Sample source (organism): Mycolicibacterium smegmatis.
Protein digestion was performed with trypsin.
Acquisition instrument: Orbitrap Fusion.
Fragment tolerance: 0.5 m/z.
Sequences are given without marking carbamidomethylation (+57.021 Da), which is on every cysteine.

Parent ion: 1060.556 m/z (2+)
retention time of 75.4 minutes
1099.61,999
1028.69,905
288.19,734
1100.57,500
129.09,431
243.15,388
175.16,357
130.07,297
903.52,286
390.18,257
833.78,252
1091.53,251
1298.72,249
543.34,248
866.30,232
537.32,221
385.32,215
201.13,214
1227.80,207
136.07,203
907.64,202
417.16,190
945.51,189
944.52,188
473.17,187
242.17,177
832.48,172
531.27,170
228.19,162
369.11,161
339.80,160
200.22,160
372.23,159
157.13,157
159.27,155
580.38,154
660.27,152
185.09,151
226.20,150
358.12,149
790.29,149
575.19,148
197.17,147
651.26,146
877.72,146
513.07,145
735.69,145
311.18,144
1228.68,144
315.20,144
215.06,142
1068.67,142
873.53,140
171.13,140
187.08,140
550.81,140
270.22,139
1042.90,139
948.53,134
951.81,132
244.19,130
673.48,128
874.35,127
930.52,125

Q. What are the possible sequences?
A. LEFM[Oxidation]LGDAKPVAAVTTGDLR (confidence 99%)

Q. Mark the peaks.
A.
| m/z | ion |
|---|---|
| 1099.61 | y11 |
| 288.19 | y2 |
| 1100.57 | y11 13C |
| 243.15 | b2 |
| 175.16 | y1 |
| 903.52 | y9 |
| 390.18 | b3 |
| 1298.72 | y13 |
| 543.34 | y5-H2O |
| 537.32 | b4 |
| 1227.80 | y12 |
| 832.48 | y8 |
| 372.23 | b3-H2O |
| 157.13 | y1-H2O |
| 1228.68 | y12 13C |
| 215.06 | a2 |
| 270.22 | y2-H2O |

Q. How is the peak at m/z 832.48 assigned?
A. The peak at m/z 832.48 belongs to y8, i.e. the last 8 residues (AVTTGDLR), charge 1+.

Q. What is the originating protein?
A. Linear gramicidin synthetase subunit D (mps2, Q3L891), residues 1624 to 1643.

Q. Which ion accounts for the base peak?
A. The peak at m/z 1099.61 belongs to y11, i.e. the last 11 residues (PVAAVTTGDLR), charge 1+.